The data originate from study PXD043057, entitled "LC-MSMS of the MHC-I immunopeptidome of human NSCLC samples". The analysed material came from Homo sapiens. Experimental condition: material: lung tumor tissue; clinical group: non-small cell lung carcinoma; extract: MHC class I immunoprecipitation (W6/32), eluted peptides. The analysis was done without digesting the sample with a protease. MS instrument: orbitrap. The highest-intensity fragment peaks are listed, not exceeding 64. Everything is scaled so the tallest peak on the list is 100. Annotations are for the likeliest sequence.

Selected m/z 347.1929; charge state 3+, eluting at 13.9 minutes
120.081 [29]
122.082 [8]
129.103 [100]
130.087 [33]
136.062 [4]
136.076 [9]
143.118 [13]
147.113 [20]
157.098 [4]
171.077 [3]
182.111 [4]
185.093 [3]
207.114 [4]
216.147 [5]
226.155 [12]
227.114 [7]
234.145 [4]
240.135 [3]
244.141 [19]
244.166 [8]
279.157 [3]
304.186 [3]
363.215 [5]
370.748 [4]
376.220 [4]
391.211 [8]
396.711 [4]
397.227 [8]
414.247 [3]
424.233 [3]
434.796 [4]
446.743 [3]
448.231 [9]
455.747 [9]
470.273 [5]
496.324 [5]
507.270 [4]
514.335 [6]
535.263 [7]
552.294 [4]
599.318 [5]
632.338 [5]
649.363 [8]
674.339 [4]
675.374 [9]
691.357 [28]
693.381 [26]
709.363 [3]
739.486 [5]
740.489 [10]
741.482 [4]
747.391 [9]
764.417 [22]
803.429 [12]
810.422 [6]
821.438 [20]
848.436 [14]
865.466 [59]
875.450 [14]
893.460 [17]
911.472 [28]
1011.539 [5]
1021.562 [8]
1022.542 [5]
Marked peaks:
120.081,imm(F)
129.103,y1-18
130.087,y1-17
147.113,y1
216.147,a2
227.114,b2-17
244.141,b2
363.215,a3
391.211,b3
396.711,b7^2
448.231,b4
507.270,a5
535.263,b5
632.338,y6-17
649.363,y6
674.339,b6-17
691.357,b6
865.466,a8
875.450,b8-18
893.460,b8
Peptide matches:
  RSFGSRTTK (confidence 99%)
Mods: none | Precursor mass error: -0.2 ppm | Explained intensity: 53% | Backbone bonds with an ion: 7 of 8 | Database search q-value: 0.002 | From protein: Histone-lysine N-methyltransferase 2A (KMT2A, Q03164) | Position in protein: 536-544 | Protein's organism: Homo sapiens | Neutral mass: 1038.557 Da